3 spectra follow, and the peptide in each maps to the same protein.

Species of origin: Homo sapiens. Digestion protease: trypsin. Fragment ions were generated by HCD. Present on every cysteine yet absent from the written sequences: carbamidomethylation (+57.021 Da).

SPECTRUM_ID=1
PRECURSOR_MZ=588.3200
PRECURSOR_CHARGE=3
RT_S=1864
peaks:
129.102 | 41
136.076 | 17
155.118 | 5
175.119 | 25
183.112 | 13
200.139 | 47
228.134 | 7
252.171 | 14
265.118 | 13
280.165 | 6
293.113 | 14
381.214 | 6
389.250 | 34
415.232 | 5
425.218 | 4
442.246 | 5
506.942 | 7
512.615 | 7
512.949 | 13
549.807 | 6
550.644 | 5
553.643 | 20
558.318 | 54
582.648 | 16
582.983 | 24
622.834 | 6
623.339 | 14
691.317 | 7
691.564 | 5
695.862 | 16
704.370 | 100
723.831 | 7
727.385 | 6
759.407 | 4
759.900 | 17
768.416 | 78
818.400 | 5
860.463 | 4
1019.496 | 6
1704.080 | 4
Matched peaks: 175.119 -> y1, 389.250 -> y3, 860.463 -> y7, 558.318 -> y9(2+), 622.834 -> y10(2+), 704.370 -> y11(2+), 768.416 -> y12(2+), 512.615 -> y12(3+), 228.134 -> b2, 549.807 -> y9-17(2+), 695.862 -> y11-17(2+), 759.407 -> y12-18(2+), 759.900 -> y12-17(2+), 200.139 -> a2, 582.648 -> prec-17(3+), 265.118 -> int(YE-28), 293.113 -> int(YE), 136.076 -> immonium Y, 582.983 -> prec-17(3+) iso1
Plausible peptides:
1. NLKYEVRNKNDLTR, 0.90

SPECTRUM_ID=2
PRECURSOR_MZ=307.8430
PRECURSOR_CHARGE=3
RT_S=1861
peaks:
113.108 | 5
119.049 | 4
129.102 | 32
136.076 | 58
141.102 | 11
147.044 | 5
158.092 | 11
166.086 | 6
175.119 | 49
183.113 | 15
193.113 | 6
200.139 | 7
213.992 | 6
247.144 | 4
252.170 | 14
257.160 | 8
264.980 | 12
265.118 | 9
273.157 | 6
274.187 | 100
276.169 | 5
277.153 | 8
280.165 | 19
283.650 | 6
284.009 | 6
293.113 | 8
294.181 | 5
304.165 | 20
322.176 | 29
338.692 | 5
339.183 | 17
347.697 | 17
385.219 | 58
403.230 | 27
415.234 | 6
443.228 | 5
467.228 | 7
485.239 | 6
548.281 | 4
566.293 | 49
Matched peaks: 175.119 -> y1, 274.187 -> y2, 403.230 -> y3, 566.293 -> y4, 283.650 -> y4(2+), 347.697 -> y5(2+), 158.092 -> y1-17, 257.160 -> y2-17, 385.219 -> y3-18, 193.113 -> y3-18(2+), 548.281 -> y4-18, 338.692 -> y5-18(2+), 339.183 -> y5-17(2+), 200.139 -> a2, 265.118 -> int(YE-28), 293.113 -> int(YE), 136.076 -> immonium Y
Plausible peptides:
1. NLKYEVR, 0.99

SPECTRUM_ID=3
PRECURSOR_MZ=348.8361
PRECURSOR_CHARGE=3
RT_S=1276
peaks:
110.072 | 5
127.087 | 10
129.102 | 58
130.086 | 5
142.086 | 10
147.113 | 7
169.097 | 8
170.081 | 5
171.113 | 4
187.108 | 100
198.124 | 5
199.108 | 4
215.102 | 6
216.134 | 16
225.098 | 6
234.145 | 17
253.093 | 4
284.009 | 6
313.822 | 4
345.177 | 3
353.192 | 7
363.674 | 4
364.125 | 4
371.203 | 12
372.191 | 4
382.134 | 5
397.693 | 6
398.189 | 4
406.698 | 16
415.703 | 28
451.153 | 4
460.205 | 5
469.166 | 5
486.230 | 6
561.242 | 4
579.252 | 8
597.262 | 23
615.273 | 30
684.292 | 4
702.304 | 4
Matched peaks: 147.113 -> y1, 234.145 -> y2, 371.203 -> y3, 486.230 -> y4, 615.273 -> y5, 372.191 -> y6(2+), 415.703 -> y7(2+), 215.102 -> b2, 129.102 -> y1-18, 130.086 -> y1-17, 216.134 -> y2-18, 353.192 -> y3-18, 597.262 -> y5-18, 363.674 -> y6-17(2+), 406.698 -> y7-18(2+), 187.108 -> a2, 225.098 -> int(HS), 253.093 -> int(DH), 345.177 -> int(SKE), 364.125 -> int(EDH-18), 382.134 -> int(EDH), 460.205 -> int(SKED), 469.166 -> int(EDHS), 110.072 -> immonium H
Plausible peptides:
1. DVSKEDHSK, 0.99

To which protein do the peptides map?
Caspase-3 (CASP3, P42574).

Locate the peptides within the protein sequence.
NLKYEVR (80-86), NLKYEVRNKNDLTR (80-93), DVSKEDHSK (102-110).

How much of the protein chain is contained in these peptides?
covered=23; length=277 residues; coverage=8%